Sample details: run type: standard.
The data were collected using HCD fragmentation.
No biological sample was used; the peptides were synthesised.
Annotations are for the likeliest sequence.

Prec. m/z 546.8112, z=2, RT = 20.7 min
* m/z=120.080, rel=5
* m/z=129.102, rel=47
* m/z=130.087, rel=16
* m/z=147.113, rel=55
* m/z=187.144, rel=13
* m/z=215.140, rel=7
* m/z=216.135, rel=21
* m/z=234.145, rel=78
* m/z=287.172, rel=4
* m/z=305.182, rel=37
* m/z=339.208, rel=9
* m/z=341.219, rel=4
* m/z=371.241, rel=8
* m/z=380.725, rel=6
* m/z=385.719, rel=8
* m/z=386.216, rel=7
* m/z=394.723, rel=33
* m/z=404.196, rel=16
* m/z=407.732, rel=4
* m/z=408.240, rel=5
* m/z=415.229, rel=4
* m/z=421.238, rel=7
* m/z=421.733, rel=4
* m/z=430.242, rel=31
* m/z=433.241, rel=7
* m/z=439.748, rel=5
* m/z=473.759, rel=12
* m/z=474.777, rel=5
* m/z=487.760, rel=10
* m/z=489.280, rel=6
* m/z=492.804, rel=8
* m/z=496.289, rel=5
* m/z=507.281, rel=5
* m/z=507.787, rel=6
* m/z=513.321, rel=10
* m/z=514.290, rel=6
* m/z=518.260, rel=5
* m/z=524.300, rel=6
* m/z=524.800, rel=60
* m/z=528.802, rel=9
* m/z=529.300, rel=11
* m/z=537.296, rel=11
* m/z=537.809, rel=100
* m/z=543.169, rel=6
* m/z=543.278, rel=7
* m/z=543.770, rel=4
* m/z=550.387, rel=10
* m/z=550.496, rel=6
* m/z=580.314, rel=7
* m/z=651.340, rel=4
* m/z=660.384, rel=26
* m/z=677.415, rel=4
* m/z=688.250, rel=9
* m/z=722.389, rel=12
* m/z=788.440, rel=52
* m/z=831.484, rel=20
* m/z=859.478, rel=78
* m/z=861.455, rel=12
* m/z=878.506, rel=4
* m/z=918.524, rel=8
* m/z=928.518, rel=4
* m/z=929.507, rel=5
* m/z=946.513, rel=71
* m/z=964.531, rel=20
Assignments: 147.113 = y1, 234.145 = y2, 305.182 = y3, 433.241 = y4, 580.314 = y5, 651.340 = y6, 722.389 = y7, 439.748 = y8(2+), 496.289 = y9(2+), 215.140 = b2, 371.241 = b3, 513.321 = b5, 660.384 = b6, 788.440 = b7, 394.723 = b7(2+), 859.478 = b8, 430.242 = b8(2+), 946.513 = b9, 473.759 = b9(2+), 129.102 = y1-H2O, 130.087 = y1-NH3, 216.135 = y2-H2O, 287.172 = y3-H2O, 415.229 = y4-H2O, 861.455 = y8-NH3, 385.719 = b7-H2O(2+), 386.216 = b7-NH3(2+), 421.238 = b8-H2O(2+), 421.733 = b8-NH3(2+), 187.144 = a2, 831.484 = a8, 537.809 = p-H2O(2+), 120.080 = F immonium
Proposed peptide: TLRAAFQASK
Conf.: 99%
Modified residues: none; Chemical formula: C48H81N15O14; Mass error: -0.8 ppm; Measured neutral mass: 1091.608 Da